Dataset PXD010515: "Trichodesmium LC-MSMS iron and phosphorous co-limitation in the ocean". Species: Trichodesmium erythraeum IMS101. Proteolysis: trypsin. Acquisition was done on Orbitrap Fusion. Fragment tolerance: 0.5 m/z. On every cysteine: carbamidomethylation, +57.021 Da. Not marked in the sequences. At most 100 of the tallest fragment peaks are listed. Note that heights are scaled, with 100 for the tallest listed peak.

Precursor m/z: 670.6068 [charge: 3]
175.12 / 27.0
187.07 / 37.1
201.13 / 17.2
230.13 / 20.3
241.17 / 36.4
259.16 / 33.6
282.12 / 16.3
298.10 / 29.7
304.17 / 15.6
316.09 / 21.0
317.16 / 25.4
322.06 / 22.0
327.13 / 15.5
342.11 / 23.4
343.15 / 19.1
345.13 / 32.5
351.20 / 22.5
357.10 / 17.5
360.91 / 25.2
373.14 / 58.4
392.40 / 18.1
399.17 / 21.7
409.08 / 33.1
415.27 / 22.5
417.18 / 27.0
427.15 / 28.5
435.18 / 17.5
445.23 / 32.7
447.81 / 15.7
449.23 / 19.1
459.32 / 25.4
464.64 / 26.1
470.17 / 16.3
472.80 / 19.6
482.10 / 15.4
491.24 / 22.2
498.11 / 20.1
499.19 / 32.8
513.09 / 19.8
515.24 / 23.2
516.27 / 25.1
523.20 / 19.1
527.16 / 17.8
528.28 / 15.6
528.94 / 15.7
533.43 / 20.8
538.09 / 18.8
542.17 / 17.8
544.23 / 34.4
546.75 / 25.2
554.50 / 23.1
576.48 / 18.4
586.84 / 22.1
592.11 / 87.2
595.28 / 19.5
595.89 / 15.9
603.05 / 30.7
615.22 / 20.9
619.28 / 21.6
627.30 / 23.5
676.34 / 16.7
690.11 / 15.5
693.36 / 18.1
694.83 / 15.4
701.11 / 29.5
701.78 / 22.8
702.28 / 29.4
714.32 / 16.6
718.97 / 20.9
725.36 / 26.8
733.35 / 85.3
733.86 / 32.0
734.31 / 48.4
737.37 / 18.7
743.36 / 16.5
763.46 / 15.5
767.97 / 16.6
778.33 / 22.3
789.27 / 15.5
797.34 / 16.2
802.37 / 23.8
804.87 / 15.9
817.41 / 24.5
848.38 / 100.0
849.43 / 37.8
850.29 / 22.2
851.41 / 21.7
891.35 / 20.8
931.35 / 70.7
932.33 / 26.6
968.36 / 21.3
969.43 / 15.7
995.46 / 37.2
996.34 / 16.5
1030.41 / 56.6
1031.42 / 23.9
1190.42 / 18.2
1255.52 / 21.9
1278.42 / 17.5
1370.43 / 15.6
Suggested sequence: EGEEVPDCVM(ox)DSNDLER, 0.99
Mass error: -0.2 ppm
Explained intensity: 26%
Backbone bonds with an ion: 10 of 16
Residues whose order the peaks leave open: E1-G2, P6-V9, S12-D14
Interpreted peaks: y1 = 175.12, b2 = 187.07, b3-H2O = 298.10, y2 = 304.17, b3 = 316.09, y3 or a4 = 417.18, b4-H2O = 427.15, b4 = 445.23, b9-H2O++ = 499.19, y4-NH3 = 515.24, a5 = 516.27, b5 = 544.23, y6 = 733.35, y12++ = 733.86, b14++ = 797.34, y7 = 848.38, y7 M+1 = 849.43, y8 = 995.46, y8 M+1 = 996.34